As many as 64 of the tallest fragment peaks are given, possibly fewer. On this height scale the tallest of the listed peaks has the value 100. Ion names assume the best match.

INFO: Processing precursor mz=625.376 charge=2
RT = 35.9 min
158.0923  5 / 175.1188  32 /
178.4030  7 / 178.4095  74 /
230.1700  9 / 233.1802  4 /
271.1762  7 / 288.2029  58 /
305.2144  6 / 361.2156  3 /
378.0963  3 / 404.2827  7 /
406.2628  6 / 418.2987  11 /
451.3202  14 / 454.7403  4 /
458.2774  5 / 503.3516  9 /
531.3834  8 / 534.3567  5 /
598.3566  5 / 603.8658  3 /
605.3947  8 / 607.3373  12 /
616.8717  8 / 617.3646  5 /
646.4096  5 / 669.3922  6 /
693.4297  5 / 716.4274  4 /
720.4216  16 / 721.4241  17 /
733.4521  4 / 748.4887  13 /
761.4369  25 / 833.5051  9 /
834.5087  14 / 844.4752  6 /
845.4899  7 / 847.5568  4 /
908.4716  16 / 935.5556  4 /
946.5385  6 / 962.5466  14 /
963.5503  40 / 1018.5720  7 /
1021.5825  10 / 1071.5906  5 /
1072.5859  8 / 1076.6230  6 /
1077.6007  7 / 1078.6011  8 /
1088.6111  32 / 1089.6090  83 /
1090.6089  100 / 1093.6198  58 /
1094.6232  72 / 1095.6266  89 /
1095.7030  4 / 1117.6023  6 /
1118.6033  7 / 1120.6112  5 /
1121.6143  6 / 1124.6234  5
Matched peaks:
* 175.12 = y1
* 288.20 = y2
* 406.26 = b1
* 607.34 = b3
* 720.42 = b4
* 833.51 = b5
* 962.55 = b6
* 158.09 = y1-17
* 271.18 = y2-17
* 305.21 = tag ion
Interpretation: (tmtpro)-TSNLLEIR 99%
Calculated monoisotopic mass: 1248.7362 Da
Intensity explained: 16%
Bond coverage: 6 of 7
From protein: Immunoglobulin superfamily member 3 (IGSF3, O75054)
Taxon: Homo sapiens
Likely also present: (tmtpro)-LIDDM(ox)VAQAM(ox)K(tmtpro) (3+), giving y1 451.32, b2 531.38, y2 598.36, b3 646.41, y3 669.39, b4 761.44, b5 908.47

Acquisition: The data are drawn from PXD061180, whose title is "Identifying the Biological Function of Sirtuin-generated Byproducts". The sample derives from Homo sapiens. Experimental condition: strain: HCT116; material: cell lysate; extract: soluble fraction after 48-58 °C heat gradient; multiplexed treatments: water control, O-acetyl-ADP-ribose, ADP-ribose, nicotinamide, NAD, AMP (1 mM each). Proteolytic enzyme: trypsin. Peptides were fragmented with HCD and the spectra were recorded on Orbitrap Fusion Lumos.